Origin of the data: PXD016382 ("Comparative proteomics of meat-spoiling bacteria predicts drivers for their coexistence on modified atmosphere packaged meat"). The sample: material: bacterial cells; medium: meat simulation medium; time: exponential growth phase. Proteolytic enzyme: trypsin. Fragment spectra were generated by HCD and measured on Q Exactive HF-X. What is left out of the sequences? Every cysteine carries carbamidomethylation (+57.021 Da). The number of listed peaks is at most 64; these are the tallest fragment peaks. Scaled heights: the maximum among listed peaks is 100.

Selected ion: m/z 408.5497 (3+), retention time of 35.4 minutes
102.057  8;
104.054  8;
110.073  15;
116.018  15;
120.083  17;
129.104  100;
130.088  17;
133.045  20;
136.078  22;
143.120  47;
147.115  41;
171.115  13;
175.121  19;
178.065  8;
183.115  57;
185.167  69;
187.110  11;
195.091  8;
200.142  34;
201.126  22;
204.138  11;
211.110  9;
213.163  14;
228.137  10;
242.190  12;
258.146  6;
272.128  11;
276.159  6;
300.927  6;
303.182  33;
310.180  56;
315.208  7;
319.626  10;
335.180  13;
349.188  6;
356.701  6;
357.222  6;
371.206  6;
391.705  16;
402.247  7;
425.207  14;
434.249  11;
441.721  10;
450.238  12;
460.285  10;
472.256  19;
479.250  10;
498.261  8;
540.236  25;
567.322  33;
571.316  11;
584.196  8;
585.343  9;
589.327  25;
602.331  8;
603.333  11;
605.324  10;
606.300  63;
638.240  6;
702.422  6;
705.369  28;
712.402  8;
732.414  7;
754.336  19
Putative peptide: EVLKDVDDYK (confident)
Modifications: none; Chemical formula: C54H86N12O20; Theoretical neutral mass: 1222.6081 Da; Precursor error: +15.6 ppm; Matched intensity: 34%; Cleavages seen: 7 of 9; Protein: BMP family protein (RAK27_06530, A0AAW9JUP6); Protein positions: 327-336; Neutral mass: 1222.627 Da
Assigned peaks:
- y1, 147.115
- y2, 310.180
- y3, 425.207
- y4, 540.236
- y6, 754.336
- y7²⁺, 441.721
- y8²⁺, 498.261
- y1-H2O, 129.104
- y1-NH3, 130.088
- b2-H2O, 211.110
- b5-H2O, 567.322
- b7-NH3²⁺, 391.705
- a1, 102.057
- a2, 201.126
- immonium Y, 136.078